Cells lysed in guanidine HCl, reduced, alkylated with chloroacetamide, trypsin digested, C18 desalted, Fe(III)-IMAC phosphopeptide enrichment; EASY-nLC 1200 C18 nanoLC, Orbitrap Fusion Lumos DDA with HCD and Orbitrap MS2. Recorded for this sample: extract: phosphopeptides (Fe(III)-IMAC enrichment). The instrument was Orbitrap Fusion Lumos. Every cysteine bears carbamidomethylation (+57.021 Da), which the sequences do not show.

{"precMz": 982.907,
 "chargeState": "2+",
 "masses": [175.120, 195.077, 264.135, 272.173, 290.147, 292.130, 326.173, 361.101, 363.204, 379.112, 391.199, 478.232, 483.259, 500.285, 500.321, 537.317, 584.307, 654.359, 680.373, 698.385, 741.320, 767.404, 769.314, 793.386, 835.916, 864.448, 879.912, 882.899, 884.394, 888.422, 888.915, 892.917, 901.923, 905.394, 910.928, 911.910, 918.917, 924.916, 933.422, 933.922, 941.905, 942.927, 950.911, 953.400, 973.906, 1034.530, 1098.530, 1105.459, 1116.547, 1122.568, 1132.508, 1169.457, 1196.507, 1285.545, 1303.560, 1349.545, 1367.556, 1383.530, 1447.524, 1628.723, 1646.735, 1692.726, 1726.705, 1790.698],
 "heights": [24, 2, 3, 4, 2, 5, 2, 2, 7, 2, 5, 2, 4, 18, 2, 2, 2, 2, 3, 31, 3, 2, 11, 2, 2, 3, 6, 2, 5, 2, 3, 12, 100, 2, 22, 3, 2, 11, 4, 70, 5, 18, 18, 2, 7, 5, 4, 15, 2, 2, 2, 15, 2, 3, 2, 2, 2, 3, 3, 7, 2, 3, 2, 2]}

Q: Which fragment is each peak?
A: 175.12 y1, 290.15 y2, 500.29 y4, 698.39 y6, 1196.51 y10, 379.11 b3, 769.31 b6, 953.40 b8, 1790.70 b15, 483.26 y4-NH3, 584.31 y5-NH3, 680.37 y6-H2O, 767.40 y7-H3PO4, 1098.53 y10-H3PO4, 1132.51 y10-CH4SO, 361.10 b3-H2O, 1169.46 b10-H3PO4, 1367.56 b12-H3PO4, 1447.52 b12-H2O, 1692.73 b15-H3PO4, 1726.71 b15-CH4SO, 741.32 a6, 933.92 precursor-H3PO4^2+, 950.91 precursor-CH4SO^2+, 973.91 precursor-H2O^2+, 326.17 internal PLD

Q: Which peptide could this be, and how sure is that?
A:
- MSCFSRPSM[Oxidation]S[Phospho]PTPLDR, probability 98%

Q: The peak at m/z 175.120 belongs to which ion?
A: m/z 175.120, ion y1, the last residue (R), charge 1+.